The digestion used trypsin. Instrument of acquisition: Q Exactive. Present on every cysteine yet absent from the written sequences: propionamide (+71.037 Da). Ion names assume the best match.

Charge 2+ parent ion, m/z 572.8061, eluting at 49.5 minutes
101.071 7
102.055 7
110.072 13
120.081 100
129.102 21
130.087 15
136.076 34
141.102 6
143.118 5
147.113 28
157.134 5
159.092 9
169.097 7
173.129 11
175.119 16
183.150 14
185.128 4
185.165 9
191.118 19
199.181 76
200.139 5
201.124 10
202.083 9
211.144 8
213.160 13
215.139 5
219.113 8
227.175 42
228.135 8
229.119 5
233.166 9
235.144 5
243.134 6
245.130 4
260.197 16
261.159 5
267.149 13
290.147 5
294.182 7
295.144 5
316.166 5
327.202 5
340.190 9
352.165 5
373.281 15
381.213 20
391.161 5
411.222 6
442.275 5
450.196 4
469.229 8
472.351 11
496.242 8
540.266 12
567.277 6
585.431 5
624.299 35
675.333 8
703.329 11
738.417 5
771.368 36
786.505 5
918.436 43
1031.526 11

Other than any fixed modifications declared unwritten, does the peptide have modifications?
Nope.

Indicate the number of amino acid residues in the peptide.
10 residues.

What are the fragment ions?
y1	147.11
y2	294.18
y3	381.21
y4	496.24
y5	567.28
y6	624.30
y7	771.37
y8	918.44
y9	1031.53
b2	227.18
y1-H2O	129.10
y1-NH3	130.09
a2	199.18
internal-LF-CO	233.17
internal-LF	261.16
internal-FF-CO	267.15
internal-FF	295.14
internal-FFG	352.17
internal-FGAD	391.16
imm. F	120.08

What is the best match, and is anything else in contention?
ILFFGADSFK
Assignment confidence: near certain

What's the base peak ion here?
The signal at m/z 120.081 corresponds to imm. F, namely the immonium ion of phenylalanine.

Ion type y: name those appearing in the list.
y1, y2, y3, y4, y5, y6, y7, y8 and y9.

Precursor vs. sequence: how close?
With a calculated m/z of 572.8055, the error comes to +1.0 ppm.